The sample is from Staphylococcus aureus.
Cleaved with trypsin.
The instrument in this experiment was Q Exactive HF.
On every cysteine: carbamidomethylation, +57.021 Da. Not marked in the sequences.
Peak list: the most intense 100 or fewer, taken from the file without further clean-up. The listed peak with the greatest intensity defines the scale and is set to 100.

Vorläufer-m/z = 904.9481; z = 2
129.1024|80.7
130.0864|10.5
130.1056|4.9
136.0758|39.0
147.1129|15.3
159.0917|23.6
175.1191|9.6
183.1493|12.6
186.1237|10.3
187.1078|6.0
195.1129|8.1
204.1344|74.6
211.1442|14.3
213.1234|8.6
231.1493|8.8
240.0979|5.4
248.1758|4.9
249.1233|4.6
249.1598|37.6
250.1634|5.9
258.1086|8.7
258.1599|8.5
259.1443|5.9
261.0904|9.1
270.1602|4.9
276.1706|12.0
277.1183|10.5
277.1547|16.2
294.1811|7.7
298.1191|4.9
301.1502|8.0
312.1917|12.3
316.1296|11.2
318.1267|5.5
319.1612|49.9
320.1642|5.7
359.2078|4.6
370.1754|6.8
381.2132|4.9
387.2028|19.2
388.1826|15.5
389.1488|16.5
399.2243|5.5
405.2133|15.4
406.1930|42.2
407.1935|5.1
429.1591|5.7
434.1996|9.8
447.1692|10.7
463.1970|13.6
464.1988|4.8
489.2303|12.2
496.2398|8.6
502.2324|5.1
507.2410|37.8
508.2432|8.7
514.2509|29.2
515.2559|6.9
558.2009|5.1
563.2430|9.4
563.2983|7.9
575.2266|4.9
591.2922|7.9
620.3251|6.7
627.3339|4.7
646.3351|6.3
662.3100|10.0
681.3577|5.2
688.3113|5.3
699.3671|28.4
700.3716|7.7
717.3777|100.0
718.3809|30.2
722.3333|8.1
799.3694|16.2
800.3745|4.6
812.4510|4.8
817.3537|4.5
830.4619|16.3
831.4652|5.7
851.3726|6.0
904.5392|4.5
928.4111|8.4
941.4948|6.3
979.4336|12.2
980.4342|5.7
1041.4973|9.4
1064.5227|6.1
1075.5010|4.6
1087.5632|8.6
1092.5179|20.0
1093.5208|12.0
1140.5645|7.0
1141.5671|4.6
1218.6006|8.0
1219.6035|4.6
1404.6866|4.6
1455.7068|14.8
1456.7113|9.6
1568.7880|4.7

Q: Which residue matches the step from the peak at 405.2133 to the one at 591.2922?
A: Here the gap is 186.0789, a match for tryptophan (W) with its residue mass of 186.0793.

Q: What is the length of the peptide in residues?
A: Residue count: 15.

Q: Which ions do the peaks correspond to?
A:
147.11  y1+ +K
204.13  y2+ +G
319.16  y3+ +N(deam)
406.19  y4+ +S
507.24  y5+ +T
620.33  y6+ +L
717.38  y7+ +P
830.46  y8+ +L
1087.56  y10+ +EQ
1218.60  y11+ +M
1404.69  y12+ +W
276.17  b2+ +KF
405.21  b3+ +E
591.29  b4+ +W
722.33  b5+ +M
851.37  b6+ +E
979.43  b7+ +Q
1092.52  b8+ +L
129.10  y1-H2O+
130.09  y1-NH3+
186.12  y2-H2O+
187.11  y2-NH3+
301.15  y3-H2O+
489.23  y5-H2O+
699.37  y7-H2O+
812.45  y8-H2O+
941.49  y9-NH3+
258.16  b2-H2O+
259.14  b2-NH3+
387.20  b3-H2O+
388.18  b3-NH3+
1075.50  b8-NH3+
248.18  a2+
563.30  a4+
1064.52  a8+
183.15  internal-LP-CO
211.14  internal-LP
240.10  internal-EQ-H2O
249.12  internal-FE-CO
258.11  internal-EQ
261.09  internal-ME
277.12  internal-FE
294.18  internal-PLT-H2O
298.12  internal-EW-H2O
312.19  internal-PLT
316.13  internal-EW
318.13  internal-WM
389.15  internal-MEQ
399.22  internal-PLTS
429.16  internal-EWM-H2O
447.17  internal-EWM
463.20  internal-FEW
502.23  internal-MEQL
514.25  internal-PLTSN(deam)
575.23  internal-WMEQ
159.09  immonium W
130.11  y1-H2O+ isotope
320.16  y3+ isotope
407.19  y4+ isotope
464.20  internal-FEW isotope
508.24  y5+ isotope
515.26  internal-PLTSN(deam) isotope
700.37  y7-H2O+ isotope
718.38  y7+ isotope
831.47  y8+ isotope
980.43  b7+ isotope
1093.52  b8+ isotope
1219.60  y11+ isotope

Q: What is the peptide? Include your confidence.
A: KFEWMEQLPLTSN(deam)GK
Match confidence: very strong, 99%
Not ruled out: none